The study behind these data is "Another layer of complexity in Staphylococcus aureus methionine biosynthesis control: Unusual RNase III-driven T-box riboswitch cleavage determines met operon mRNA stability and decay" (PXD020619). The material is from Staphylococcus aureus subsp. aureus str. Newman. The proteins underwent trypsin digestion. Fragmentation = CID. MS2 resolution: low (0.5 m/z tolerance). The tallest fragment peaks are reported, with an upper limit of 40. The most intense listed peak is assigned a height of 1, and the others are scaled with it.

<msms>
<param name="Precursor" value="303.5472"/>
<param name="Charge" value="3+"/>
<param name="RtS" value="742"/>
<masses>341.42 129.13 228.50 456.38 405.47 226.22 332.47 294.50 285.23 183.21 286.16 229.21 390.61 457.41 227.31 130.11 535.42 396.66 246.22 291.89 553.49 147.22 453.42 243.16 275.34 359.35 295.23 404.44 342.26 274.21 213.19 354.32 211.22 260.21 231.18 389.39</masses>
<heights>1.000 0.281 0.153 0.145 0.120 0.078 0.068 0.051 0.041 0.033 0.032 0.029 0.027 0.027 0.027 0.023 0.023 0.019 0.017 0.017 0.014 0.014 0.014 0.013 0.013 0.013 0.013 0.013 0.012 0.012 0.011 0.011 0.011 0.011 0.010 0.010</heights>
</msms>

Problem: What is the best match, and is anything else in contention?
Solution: VKPKPIVK
ID confidence: confident

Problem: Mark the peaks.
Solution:
y6(2+) 341.42
y1-18 129.13
y4 456.38
y7(2+) 405.47
y4 13C 457.41

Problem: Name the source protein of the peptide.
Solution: Protein translocase subunit SecA 1 (secA1, A6QF62), residues 812 to 819.

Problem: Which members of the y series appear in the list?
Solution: y4, y6 and y7.

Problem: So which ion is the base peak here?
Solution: At m/z 341.42 the ion is y6(2+), which denotes the last 6 residues (PKPIVK), charge 2+.